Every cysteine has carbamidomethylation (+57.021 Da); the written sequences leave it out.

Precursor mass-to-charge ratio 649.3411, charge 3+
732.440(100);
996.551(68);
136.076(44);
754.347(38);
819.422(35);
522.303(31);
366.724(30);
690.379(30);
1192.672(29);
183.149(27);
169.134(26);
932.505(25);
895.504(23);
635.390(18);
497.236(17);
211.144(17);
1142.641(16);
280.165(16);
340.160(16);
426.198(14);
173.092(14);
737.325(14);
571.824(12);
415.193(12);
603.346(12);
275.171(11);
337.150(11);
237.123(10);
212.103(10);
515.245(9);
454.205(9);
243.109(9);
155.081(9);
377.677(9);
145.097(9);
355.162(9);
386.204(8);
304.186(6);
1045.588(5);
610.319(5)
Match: ATQNPNQPVTYPIFTVR - very strong, 99%
Mods: none | Molecular formula: C88H136N24O26 | Theoretical neutral mass: 1945.0058 Da | Error: -2.2 ppm | Bonds covered: 8 of 16 | Protein: Cytochrome b559 subunit beta (psbF, P09191) | Protein positions: 2-18 | Observed mass: 1945.001 Da | Order taken from the database: A1-T2, Q3-N4, P5-Q7, P8-V9, F14-R17
Fragment ions:
732.440(100) y6;
996.551(68) y8;
136.076(44) imm. Y;
754.347(38) b7;
819.422(35) unassigned;
522.303(31) y4;
366.724(30) y6^2+;
690.379(30) unassigned;
1192.672(29) y10;
183.149(27) int. PI-CO;
169.134(26) unassigned;
932.505(25) unassigned;
895.504(23) y7;
635.390(18) y5;
497.236(17) unassigned;
211.144(17) int. PI;
1142.641(16) unassigned;
280.165(16) unassigned;
340.160(16) int. QNP;
426.198(14) unassigned;
173.092(14) b2;
737.325(14) b7-NH3;
571.824(12) unassigned;
415.193(12) b4;
603.346(12) unassigned;
275.171(11) unassigned;
337.150(11) unassigned;
237.123(10) unassigned;
212.103(10) int. NP;
515.245(9) unassigned;
454.205(9) int. QNPN;
243.109(9) int. QN;
155.081(9) b2-H2O;
377.677(9) unassigned;
145.097(9) a2;
355.162(9) unassigned;
386.204(8) unassigned;
304.186(6) unassigned;
1045.588(5) unassigned;
610.319(5) unassigned

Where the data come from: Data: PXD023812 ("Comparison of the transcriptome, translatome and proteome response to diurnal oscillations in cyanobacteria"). Sample origin: Synechocystis sp. PCC 6803 substr. GT-I. Recorded for this sample: strain: PCC 6803 substrain GT-I; material: cells; medium: BG-11; setting: turbidostat photobioreactor, artificial day-night light regime, 7% CO2. Digestion: trypsin. Data were collected with HCD fragmentation on Q Exactive HF.